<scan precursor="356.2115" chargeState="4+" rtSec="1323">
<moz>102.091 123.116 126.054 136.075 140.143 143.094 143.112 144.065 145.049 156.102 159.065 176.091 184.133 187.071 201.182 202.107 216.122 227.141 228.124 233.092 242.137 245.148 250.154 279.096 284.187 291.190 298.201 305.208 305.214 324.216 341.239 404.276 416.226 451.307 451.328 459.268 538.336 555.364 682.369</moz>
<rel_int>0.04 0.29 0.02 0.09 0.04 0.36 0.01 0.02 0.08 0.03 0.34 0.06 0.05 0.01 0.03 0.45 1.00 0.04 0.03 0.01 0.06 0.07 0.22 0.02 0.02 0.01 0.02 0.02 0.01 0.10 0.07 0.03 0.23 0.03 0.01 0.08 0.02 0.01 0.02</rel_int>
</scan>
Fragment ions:
- 136.075: imm Y
- 291.190: y2-NH3^2
- 305.214: cleaved tag
- 404.276: b1
- 451.328: y1
- 682.369: b3
Top candidate: (itraq8)-VYDAAFK(itraq8) 90%
PTMs: an iTRAQ 8-plex tag on the N-terminus and an iTRAQ 8-plex tag on K7; Precursor error: -0.5 ppm; Intensity explained: 4%; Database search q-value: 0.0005; From protein: acetate--CoA ligase (ADP-forming) (TEU_10115, A0A097QW02); Location: 270-276; Order taken from the database: Y2-D3, A4-F6

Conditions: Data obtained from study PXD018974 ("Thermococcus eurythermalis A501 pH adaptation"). Taxonomy: Thermococcus eurythermalis. The proteome of the piezophilic hyperthermophilic archaeon Thermococcus eurythermalis A501 was profiled to study cross-stress adaptation. This dataset covers pH adaptation: cells grown at low pH (pH 4) or high pH (pH 9), compared with optimal conditions (85°C, pH 7, 2.3% NaCl), with four replicate cultures per condition quantified by 8-plex iTRAQ. Conditions of this sample: strain: A501; material: cells; medium: Thermococcales rich medium; time: mid-exponential phase; mixed conditions: pH 4, pH 7 (control), pH 9; genome: CP008887-CP008888. The digestion used trypsin. The spectra were recorded on TripleTOF 5600.